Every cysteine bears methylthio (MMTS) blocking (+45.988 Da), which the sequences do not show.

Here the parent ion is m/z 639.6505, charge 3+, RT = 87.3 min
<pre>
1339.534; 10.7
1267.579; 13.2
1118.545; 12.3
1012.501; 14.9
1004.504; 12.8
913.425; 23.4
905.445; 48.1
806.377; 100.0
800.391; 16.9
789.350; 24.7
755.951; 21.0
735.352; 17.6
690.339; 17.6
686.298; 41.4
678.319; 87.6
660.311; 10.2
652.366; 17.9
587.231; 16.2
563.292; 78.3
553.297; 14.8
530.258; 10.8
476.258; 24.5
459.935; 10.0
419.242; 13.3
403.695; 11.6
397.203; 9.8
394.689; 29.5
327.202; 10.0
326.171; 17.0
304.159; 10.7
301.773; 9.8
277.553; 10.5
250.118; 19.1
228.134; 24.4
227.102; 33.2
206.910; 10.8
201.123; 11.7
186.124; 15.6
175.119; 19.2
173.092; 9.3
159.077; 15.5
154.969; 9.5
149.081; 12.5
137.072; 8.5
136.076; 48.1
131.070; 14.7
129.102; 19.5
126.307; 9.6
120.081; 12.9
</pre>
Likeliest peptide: ASSDPEVINVVQN[Deamidated]SGPFR (0.99)
Mods: deamidation on N13
Elemental formula: C82H129N23O30
Mass error: +1.1 ppm
Matched intensity: 66%
Bonds covered: 11 of 17
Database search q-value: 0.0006
Protein match: Nucleobase-ascorbate transporter 12 (AXG93_1433s1060, A0A176W8P5)
Residues: 152-169
Observed mass: 1915.930 Da
Peak assignments:
120.08,imm. F
159.08,b2
175.12,y1
227.10,internal-PE
228.13,internal-IN
326.17,internal-PEV
327.20,internal-VIN
394.69,y7-H2O++
403.70,y7++
419.24,y3
476.26,y4
553.30,internal-PEVIN
563.29,y5
587.23,b6
652.37,internal-PEVINV
660.31,y6-H2O
678.32,y6
686.30,b7
789.35,y7-NH3
806.38,y7
905.45,y8
913.43,b9
1004.50,y9
1012.50,b10

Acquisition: Sample species: Marchantia polymorpha. The digest was prepared with trypsin. Spectra were acquired by HCD fragmentation; the instrument was Orbitrap Exploris 480.